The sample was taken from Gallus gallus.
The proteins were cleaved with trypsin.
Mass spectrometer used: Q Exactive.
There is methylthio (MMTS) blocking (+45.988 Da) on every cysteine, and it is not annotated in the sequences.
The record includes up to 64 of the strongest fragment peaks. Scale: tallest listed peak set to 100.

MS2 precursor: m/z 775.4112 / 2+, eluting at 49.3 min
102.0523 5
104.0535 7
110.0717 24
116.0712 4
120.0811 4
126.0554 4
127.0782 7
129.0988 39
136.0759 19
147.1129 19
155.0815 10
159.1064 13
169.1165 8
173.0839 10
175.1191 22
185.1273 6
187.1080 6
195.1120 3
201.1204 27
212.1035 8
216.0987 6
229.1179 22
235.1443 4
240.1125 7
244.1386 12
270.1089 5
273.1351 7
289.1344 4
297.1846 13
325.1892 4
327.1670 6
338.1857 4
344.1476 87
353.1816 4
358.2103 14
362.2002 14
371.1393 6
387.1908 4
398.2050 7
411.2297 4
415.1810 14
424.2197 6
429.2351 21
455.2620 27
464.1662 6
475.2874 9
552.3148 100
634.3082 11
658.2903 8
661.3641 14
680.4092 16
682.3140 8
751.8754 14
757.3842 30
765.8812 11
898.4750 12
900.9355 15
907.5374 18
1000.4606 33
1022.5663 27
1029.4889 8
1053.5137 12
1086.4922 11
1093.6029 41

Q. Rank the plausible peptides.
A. IDDIADGAVKPPPNK (99%)

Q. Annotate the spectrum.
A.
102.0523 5 n/a
104.0535 7 n/a
110.0717 24 n/a
116.0712 4 n/a
120.0811 4 n/a
126.0554 4 n/a
127.0782 7 n/a
129.0988 39 n/a
136.0759 19 n/a
147.1129 19 y1
155.0815 10 n/a
159.1064 13 n/a
169.1165 8 n/a
173.0839 10 n/a
175.1191 22 n/a
185.1273 6 internal IA
187.1080 6 n/a
195.1120 3 internal PP
201.1204 27 n/a
212.1035 8 internal PN
216.0987 6 n/a
229.1179 22 b2
235.1443 4 n/a
240.1125 7 n/a
244.1386 12 n/a
270.1089 5 n/a
273.1351 7 n/a
289.1344 4 n/a
297.1846 13 n/a
325.1892 4 n/a
327.1670 6 n/a
338.1857 4 n/a
344.1476 87 b3
353.1816 4 n/a
358.2103 14 y3
362.2002 14 n/a
371.1393 6 n/a
387.1908 4 n/a
398.2050 7 n/a
411.2297 4 n/a
415.1810 14 internal DDIA
424.2197 6 n/a
429.2351 21 n/a
455.2620 27 y4
464.1662 6 n/a
475.2874 9 n/a
552.3148 100 y5
634.3082 11 n/a
658.2903 8 n/a
661.3641 14 y13^2+
680.4092 16 y6
682.3140 8 n/a
751.8754 14 n/a
757.3842 30 n/a
765.8812 11 n/a
898.4750 12 n/a
900.9355 15 n/a
907.5374 18 y9
1000.4606 33 n/a
1022.5663 27 y10
1029.4889 8 n/a
1053.5137 12 n/a
1086.4922 11 n/a
1093.6029 41 y11

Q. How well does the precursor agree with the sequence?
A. Error -4.5 ppm vs. calculated m/z 775.4147.

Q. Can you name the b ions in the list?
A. b2 and b3.

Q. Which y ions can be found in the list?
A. y1, y3, y4, y5, y6, y9, y10, y11 and y13.

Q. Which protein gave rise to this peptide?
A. Hepatoma-derived growth factor-related protein 2 (HDGFRP2, A0A8V1A7X4), residues 25 to 39.